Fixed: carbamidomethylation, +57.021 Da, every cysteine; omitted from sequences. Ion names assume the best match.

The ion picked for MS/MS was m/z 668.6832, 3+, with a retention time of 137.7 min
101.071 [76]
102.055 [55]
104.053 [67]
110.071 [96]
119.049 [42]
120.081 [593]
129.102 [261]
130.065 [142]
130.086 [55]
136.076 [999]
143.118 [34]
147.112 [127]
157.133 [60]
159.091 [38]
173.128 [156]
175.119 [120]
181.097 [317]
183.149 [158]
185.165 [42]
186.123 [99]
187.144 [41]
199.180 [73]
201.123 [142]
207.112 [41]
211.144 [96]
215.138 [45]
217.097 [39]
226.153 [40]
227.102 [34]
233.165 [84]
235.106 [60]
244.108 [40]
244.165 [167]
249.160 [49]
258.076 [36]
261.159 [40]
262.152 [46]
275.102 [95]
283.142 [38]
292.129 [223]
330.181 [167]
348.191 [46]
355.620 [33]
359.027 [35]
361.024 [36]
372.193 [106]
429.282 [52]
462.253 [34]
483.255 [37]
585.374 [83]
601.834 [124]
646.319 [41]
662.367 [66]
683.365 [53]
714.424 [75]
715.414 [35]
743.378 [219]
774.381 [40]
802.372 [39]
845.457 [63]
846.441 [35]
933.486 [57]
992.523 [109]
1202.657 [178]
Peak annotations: immonium Q at 101.071, immonium E at 102.055, immonium M at 104.053, immonium F at 120.081, y1-H2O at 129.102, y1-NH3 at 130.086, immonium Y at 136.076, y1 at 147.112, SL-CO internal at 173.128, PI-CO internal at 183.149, GK internal at 186.123, SL internal at 201.123, FS-CO internal at 207.112, PI internal at 211.144, FS-H2O internal at 217.097, y2-H2O at 226.153, IF-CO internal at 233.165, FS internal at 235.106, y2 at 244.165, IF internal at 261.159, b2-NH3 at 275.102, b2 at 292.129, FSL-H2O internal at 330.181, FSL internal at 348.191, y4 at 429.282, y6 at 585.374, y11++ at 601.834, y12++ at 683.365, a6 at 774.381, b6 at 802.372, y8 at 845.457, y9 at 992.523, y11 at 1202.657
Rank 1: YQFSLYPIFMEGVGKPK [0.99]
PTMs: none; Calculated mass: 2003.0227 Da; Order not shown by the fragments: Y1-Q2, F3-L5, P7-I8, M10-E11, G12-V13, G14-K15

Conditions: This one is from Homo sapiens. Conditions of this sample: strain: primary erythroid progenitor (CFU-E) cells; material: whole cell lysate; clinical group: healthy donor; treatment: unstimulated, growth factor deprived; method: label-free LC-MS/MS, Q Exactive. Peptides were generated by digestion with trypsin. Fragmentation type: HCD.